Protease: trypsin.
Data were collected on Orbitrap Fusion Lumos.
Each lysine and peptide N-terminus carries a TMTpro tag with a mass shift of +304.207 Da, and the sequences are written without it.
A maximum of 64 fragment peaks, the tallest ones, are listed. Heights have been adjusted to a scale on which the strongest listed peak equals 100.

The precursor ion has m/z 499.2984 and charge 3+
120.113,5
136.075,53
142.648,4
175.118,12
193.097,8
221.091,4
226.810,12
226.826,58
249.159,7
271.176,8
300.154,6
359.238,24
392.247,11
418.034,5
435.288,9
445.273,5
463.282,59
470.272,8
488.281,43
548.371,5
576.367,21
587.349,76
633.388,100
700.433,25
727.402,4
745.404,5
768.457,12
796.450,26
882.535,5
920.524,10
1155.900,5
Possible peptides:
1) SAIGYIVEALR (prob. 99%)
Modifications: only the fixed ones | Calculated monoisotopic mass: 1494.8731 Da | Error: +0.2 ppm | Backbone bonds with an ion: 9 of 10
Marked peaks: 175.118 [y1+]; 359.238 [y3+]; 488.281 [y4+]; 587.349 [y5+]; 700.433 [y6+]; 920.524 [y8+]; 392.247 [b1+]; 463.282 [b2+]; 576.367 [b3+]; 633.388 [b4+]; 796.450 [b5+]; 271.176 [y2-NH3+]; 470.272 [y4-H2O+]; 445.273 [b2-H2O+]; 435.288 [a2+]; 548.371 [a3+]; 768.457 [a5+]; 193.097 [int(GY-CO)]; 221.091 [int(GY)]; 300.154 [int(VEA)]; 136.075 [immonium Y]